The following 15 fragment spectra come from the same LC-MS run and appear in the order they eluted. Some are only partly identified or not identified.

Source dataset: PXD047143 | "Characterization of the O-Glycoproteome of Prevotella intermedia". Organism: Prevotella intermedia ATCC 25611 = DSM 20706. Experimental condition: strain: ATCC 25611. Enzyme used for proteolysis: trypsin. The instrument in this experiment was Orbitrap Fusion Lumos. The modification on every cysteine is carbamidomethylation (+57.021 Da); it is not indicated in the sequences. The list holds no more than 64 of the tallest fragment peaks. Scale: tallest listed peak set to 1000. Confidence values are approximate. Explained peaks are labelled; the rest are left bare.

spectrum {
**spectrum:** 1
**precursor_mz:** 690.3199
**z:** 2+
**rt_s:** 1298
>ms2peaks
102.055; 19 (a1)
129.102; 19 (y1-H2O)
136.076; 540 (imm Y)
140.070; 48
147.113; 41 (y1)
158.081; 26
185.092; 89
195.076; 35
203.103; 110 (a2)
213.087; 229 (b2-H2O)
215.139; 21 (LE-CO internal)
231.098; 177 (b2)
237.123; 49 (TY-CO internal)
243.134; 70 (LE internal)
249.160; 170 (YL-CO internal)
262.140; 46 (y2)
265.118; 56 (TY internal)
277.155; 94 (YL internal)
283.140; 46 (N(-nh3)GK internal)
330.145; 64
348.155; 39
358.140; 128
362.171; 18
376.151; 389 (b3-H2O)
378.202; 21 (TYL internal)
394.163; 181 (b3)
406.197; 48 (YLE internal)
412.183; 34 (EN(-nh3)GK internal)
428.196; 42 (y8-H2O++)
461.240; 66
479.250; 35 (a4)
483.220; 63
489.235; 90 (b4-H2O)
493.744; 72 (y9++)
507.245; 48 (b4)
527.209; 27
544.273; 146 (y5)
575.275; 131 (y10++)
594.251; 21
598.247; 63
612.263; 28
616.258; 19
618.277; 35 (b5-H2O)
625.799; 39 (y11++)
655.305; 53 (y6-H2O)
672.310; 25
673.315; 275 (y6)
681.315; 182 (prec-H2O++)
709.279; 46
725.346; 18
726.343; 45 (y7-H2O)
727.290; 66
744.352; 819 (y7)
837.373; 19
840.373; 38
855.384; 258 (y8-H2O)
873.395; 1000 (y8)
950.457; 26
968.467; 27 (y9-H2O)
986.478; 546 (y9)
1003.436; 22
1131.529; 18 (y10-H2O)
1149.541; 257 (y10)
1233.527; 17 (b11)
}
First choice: ETYLEAEN(-nh3)GKDK
Match confidence: 0.75
Alternative assignments: none of these [0.25]
Measured neutral mass: 1378.625 Da

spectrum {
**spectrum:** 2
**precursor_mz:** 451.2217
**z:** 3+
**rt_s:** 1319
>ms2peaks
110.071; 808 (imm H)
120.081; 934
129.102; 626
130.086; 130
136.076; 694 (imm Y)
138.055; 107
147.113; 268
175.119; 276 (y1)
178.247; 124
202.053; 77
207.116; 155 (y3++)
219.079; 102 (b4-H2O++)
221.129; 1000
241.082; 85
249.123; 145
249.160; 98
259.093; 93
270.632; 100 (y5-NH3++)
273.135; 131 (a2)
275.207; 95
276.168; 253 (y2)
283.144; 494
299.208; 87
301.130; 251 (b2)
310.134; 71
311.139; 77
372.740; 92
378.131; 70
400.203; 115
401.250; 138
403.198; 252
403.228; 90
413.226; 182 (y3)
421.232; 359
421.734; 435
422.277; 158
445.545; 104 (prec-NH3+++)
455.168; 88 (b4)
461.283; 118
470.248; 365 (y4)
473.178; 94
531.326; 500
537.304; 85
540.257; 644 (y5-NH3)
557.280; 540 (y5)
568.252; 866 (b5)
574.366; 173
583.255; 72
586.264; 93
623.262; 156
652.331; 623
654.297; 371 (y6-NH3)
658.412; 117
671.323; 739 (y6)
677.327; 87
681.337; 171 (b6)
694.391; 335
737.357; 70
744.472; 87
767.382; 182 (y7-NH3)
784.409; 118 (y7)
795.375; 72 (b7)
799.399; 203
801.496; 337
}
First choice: HYD(-h2o)GLLNSGHTR
Match confidence: 0.80
Alternative assignments: none of these [0.20]
Measured neutral mass: 1350.643 Da

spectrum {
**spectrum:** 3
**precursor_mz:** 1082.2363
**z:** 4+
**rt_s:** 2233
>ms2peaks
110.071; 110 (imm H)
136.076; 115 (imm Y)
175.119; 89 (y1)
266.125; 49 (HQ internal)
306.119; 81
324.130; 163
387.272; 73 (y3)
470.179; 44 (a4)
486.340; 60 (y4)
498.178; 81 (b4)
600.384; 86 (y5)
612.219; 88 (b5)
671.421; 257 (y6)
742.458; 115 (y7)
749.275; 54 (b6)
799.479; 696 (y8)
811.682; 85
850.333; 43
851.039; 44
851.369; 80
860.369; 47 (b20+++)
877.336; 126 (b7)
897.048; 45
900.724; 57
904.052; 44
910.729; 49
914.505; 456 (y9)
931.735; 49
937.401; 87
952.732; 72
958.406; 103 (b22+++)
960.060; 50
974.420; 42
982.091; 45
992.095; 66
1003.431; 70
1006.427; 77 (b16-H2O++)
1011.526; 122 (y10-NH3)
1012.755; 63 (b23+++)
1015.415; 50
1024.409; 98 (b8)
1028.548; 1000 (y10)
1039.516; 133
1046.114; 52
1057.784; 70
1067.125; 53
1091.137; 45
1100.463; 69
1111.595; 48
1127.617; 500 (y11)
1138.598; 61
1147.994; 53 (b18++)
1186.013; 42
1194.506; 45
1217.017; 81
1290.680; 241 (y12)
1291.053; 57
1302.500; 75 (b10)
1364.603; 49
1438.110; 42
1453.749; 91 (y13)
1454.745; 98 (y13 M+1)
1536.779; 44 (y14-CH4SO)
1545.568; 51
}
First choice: (carb)-GEHMNHQFYDNEQDKIHQHFFM(ox)YYVNDGAANVLVR
Match confidence: 0.30
Alternative assignments: none of these [0.70]
Measured neutral mass: 4324.916 Da

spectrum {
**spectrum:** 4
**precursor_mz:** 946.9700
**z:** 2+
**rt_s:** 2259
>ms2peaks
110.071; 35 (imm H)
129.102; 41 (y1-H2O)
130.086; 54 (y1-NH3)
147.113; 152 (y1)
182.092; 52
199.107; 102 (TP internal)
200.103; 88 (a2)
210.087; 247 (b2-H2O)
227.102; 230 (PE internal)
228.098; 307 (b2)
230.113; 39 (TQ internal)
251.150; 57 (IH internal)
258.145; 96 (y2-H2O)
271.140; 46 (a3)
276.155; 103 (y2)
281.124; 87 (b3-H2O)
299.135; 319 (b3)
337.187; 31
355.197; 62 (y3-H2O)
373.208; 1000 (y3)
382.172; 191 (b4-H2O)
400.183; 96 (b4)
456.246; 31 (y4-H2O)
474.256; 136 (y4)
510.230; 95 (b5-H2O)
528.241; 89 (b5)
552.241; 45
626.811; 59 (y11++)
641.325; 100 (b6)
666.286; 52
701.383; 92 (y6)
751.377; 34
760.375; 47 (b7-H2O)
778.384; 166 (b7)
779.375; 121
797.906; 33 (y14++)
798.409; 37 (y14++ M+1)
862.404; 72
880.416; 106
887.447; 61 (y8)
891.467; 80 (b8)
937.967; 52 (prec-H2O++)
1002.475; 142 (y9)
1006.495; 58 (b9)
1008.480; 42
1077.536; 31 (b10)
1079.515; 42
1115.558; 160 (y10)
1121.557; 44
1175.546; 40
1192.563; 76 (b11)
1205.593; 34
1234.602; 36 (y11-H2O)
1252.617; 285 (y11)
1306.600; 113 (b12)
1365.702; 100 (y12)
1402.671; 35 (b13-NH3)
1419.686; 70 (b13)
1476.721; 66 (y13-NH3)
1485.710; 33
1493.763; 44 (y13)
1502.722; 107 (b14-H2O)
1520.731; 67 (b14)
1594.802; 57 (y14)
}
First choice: (ac)-NAATQIHLDADNLTPEK
Match confidence: 0.65
Alternative assignments: none of these [0.35]
Measured neutral mass: 1891.925 Da

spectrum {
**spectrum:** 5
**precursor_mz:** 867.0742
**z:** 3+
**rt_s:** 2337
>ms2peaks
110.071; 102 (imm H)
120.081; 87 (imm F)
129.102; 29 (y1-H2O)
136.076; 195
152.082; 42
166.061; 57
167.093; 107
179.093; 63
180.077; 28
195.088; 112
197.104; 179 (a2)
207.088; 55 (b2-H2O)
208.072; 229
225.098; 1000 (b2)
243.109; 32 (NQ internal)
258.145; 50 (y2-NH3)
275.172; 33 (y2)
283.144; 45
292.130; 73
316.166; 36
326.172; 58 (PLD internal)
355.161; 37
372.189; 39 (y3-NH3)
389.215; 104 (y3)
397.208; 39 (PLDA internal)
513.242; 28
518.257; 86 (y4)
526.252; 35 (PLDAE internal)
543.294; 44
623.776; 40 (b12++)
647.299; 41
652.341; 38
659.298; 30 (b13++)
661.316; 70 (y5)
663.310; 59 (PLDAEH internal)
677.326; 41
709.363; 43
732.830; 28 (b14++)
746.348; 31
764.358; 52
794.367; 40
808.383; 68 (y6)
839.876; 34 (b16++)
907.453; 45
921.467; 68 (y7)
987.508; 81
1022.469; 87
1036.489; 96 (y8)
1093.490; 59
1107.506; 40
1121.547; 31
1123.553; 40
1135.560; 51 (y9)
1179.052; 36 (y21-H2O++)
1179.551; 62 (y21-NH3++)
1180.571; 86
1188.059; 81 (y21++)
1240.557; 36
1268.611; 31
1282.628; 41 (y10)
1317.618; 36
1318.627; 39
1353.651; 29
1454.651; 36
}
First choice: SHPLDAEHTSNGAFVDLFE(me)ENQK
Match confidence: 0.80
Alternative assignments: none of these [0.20]
Measured neutral mass: 2598.201 Da

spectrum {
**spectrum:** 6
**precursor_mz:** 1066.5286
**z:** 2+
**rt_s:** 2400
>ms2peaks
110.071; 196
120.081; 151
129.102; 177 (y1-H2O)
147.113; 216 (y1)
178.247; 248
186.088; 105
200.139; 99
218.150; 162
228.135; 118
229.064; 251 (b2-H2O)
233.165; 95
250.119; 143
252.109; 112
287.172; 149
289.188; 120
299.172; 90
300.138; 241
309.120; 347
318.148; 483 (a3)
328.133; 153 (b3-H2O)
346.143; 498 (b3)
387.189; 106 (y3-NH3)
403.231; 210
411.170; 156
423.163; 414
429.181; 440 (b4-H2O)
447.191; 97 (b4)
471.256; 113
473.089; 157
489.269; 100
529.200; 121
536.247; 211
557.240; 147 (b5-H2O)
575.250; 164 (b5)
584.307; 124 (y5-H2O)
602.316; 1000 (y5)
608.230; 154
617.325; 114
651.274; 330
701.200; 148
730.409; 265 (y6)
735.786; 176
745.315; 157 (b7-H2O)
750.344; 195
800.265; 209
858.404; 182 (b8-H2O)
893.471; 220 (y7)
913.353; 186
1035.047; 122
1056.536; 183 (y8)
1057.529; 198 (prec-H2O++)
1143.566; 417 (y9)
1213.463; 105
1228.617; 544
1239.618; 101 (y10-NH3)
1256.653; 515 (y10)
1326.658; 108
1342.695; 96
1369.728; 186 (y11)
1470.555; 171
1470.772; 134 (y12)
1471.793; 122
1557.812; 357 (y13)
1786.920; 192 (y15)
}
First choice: (ac)-M(ox)GVTQSTILSYYKPTQEK
Match confidence: 0.80
Alternative assignments: none of these [0.20]
Measured neutral mass: 2131.043 Da

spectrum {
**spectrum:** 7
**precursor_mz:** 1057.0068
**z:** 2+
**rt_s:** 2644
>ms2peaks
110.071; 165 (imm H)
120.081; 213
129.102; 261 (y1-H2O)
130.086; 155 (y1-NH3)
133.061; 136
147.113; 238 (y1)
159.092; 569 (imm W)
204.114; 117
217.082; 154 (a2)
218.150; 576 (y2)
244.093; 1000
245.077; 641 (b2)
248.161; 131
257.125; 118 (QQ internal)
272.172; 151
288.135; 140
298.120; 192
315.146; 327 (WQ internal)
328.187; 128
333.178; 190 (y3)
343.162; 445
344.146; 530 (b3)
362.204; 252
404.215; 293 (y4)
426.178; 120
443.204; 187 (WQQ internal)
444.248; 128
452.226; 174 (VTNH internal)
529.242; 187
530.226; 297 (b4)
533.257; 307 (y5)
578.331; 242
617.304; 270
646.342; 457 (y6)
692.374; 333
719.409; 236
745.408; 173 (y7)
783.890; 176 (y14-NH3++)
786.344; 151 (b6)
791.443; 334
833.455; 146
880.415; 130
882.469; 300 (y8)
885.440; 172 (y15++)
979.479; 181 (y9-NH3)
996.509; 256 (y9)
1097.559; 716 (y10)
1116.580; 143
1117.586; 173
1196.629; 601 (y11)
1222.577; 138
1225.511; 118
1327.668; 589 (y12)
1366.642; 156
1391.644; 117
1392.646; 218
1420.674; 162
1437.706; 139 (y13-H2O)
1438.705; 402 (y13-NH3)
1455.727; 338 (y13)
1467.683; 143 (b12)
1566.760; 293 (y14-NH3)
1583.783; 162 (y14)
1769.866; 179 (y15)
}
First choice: DQ(deam)VWQQMVTNHVLEADAK
Match confidence: 0.95
Theoretical neutral mass: 2111.9946 Da
Measured neutral mass: 2111.999 Da

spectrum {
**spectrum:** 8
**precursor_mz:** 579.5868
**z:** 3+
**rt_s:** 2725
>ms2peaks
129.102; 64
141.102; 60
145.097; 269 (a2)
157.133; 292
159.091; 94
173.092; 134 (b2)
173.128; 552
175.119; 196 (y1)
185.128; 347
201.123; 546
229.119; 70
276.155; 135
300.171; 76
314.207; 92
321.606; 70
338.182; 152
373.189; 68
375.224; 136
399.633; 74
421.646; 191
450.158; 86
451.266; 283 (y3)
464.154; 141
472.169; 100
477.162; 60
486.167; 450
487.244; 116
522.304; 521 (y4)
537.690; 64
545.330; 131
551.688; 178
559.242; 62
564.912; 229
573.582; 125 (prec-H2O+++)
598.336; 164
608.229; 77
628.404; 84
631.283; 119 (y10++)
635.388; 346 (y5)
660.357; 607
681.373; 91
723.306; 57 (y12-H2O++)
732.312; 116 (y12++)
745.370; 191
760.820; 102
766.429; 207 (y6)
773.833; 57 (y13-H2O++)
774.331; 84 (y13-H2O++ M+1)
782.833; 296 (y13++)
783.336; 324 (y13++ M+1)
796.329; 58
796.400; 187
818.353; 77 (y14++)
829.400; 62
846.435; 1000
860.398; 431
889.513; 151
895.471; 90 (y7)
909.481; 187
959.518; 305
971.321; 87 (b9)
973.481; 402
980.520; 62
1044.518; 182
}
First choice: TATSDQAEEMLAYIR with a calcium ion in place of two protons (+37.947 Da) (unlocalised)
Match confidence: 0.90
Organism: Prevotella intermedia
Measured neutral mass: 1735.739 Da

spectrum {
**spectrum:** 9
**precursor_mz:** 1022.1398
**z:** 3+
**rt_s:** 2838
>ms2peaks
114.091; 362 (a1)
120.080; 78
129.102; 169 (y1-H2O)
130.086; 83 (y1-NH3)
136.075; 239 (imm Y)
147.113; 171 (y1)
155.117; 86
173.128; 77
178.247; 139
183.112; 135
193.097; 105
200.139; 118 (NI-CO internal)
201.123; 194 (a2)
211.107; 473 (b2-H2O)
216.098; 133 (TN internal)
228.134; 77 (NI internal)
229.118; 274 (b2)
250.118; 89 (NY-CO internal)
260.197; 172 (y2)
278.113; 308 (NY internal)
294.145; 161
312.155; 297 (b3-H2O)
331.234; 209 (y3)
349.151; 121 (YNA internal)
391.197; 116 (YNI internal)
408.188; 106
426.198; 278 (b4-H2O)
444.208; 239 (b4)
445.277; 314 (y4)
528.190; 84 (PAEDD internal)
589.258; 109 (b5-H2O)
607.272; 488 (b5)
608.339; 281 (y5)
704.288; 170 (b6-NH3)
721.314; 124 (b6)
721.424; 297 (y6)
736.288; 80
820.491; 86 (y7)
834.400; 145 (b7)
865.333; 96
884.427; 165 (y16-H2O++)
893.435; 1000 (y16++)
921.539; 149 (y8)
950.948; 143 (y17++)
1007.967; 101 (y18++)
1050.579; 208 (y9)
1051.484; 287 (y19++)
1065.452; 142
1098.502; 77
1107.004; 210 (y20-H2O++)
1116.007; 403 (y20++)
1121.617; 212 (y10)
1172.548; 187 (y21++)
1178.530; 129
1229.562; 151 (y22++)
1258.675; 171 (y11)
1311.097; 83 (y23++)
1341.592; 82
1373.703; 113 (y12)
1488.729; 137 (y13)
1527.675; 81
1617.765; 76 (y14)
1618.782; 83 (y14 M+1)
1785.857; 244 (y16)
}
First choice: (ac)-VSTNYNIESNDPAEDDHAETVLYNALK
Match confidence: 0.90
Theoretical neutral mass: 3063.3945 Da
Measured neutral mass: 3063.398 Da

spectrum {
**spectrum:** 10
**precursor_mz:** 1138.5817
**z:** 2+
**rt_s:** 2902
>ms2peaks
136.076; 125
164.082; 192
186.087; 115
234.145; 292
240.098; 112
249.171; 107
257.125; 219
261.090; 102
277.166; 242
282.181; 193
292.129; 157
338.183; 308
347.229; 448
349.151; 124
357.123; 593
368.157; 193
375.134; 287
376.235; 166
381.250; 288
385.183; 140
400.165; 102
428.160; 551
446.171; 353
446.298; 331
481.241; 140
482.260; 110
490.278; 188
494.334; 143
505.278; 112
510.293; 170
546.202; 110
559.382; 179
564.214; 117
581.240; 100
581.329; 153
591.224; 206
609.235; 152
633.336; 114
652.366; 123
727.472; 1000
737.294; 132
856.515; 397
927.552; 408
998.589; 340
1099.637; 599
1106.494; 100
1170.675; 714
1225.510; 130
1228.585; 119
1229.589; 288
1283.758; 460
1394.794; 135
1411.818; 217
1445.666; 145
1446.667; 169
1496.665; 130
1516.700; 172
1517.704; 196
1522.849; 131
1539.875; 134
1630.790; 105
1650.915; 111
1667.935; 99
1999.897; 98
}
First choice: unknown
Measured neutral mass: 2275.149 Da

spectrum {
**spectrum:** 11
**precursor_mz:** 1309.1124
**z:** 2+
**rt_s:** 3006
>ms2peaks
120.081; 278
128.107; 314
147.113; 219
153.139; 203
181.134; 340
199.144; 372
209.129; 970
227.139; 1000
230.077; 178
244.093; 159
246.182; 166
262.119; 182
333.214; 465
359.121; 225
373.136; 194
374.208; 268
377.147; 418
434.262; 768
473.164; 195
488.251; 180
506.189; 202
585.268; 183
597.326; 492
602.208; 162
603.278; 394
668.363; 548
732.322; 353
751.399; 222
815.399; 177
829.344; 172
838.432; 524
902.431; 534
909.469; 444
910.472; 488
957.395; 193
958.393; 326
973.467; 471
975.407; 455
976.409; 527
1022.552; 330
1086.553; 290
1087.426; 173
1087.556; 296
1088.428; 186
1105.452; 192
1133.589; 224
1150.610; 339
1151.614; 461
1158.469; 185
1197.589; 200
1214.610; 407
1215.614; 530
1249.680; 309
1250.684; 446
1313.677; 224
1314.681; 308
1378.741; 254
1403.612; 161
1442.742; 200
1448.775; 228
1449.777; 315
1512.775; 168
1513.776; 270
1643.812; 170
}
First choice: none found
Measured neutral mass: 2616.210 Da

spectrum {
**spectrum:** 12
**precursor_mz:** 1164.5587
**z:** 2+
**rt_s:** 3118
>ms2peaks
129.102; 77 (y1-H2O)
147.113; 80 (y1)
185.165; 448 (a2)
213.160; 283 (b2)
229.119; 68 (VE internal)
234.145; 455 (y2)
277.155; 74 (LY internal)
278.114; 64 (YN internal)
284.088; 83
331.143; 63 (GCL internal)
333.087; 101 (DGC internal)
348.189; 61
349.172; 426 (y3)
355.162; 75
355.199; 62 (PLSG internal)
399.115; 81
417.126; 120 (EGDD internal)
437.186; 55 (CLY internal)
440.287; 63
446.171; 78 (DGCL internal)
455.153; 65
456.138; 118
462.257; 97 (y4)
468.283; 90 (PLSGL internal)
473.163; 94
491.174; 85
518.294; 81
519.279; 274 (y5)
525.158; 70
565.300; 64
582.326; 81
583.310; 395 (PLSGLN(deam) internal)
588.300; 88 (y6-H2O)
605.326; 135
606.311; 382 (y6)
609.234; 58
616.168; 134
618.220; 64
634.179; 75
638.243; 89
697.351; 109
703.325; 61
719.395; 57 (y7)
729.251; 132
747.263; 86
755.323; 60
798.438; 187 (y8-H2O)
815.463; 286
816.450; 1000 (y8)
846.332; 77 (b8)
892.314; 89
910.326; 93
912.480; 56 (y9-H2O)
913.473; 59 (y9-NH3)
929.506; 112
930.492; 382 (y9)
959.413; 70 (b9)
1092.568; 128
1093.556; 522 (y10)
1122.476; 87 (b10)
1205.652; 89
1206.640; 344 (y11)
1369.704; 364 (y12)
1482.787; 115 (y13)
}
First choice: IVEGDDGCLYIYNPLSGLN(deam)SK
Match confidence: 0.99
Theoretical neutral mass: 2327.0991 Da
Measured neutral mass: 2327.103 Da

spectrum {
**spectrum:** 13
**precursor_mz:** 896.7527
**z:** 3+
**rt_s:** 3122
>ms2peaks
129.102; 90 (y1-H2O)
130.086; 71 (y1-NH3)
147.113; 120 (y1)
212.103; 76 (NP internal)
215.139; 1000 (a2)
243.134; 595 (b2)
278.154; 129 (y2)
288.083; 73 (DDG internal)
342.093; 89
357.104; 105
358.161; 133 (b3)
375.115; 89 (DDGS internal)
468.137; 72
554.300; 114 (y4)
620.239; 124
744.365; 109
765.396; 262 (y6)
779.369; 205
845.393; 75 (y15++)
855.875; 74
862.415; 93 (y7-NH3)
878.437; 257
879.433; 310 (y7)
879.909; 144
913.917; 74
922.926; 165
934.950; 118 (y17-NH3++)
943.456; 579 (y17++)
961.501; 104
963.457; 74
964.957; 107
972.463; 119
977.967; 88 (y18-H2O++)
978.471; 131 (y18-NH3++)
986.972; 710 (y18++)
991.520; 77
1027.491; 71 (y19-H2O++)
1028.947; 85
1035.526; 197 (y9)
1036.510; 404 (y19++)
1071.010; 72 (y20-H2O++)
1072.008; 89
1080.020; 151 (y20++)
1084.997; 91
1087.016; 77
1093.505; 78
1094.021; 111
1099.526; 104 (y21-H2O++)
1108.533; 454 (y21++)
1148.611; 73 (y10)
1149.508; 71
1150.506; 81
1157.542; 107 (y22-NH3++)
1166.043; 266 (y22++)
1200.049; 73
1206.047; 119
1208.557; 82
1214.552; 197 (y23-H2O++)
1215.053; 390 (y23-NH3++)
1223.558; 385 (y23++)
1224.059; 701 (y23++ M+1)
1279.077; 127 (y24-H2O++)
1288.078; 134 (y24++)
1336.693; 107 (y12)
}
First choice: IEDDGSVSPVSDISTLGVNPNYLMK and a potassium ion in place of a proton (+37.956 Da), position not fixed by the fragments
Match confidence: 0.90
Measured neutral mass: 2687.236 Da

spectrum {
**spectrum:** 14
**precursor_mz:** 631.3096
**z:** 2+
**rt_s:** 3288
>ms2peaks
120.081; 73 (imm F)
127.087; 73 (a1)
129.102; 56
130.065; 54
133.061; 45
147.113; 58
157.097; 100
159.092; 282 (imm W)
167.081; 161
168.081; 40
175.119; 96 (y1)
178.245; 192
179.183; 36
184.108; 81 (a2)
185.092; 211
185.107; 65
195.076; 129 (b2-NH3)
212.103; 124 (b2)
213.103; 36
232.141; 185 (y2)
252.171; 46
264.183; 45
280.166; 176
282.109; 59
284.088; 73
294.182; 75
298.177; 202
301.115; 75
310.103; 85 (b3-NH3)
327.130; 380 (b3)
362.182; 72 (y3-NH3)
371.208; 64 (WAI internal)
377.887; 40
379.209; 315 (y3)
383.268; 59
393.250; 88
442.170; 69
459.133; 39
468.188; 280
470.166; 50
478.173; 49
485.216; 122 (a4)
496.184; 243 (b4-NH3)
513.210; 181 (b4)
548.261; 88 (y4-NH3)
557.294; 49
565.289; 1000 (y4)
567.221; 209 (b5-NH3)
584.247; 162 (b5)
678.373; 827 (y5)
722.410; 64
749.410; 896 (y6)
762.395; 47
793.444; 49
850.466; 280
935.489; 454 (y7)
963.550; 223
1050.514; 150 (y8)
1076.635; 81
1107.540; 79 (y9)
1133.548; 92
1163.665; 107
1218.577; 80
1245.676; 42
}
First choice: (+26)-QGDWAIWFGR
Match confidence: 0.90
Theoretical neutral mass: 1260.6040 Da
Measured neutral mass: 1260.605 Da

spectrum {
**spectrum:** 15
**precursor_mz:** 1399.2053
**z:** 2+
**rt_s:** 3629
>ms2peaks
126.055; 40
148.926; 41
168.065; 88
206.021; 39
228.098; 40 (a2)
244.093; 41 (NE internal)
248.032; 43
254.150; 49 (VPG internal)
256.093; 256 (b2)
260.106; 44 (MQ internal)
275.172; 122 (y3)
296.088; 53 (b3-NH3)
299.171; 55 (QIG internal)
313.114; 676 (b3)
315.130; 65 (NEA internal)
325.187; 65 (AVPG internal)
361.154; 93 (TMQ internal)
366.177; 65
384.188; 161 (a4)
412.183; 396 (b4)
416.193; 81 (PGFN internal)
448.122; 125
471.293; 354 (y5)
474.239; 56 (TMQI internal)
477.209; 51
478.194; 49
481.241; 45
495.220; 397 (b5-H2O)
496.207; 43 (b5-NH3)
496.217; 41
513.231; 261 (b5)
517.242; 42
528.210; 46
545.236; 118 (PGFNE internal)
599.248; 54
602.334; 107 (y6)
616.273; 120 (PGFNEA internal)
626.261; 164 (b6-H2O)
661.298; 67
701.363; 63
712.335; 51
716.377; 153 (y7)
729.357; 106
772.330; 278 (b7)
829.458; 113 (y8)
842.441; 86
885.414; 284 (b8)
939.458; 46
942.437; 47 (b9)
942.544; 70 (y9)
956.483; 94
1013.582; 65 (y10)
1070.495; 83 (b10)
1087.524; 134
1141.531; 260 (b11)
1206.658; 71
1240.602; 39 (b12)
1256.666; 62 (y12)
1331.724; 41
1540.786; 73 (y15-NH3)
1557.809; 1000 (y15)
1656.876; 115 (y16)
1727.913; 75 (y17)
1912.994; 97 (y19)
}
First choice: (+26)-NDGVTMQIGQAVPGFNEALLNMPVGAK
Match confidence: 0.90
Theoretical neutral mass: 2796.3939 Da
Measured neutral mass: 2796.396 Da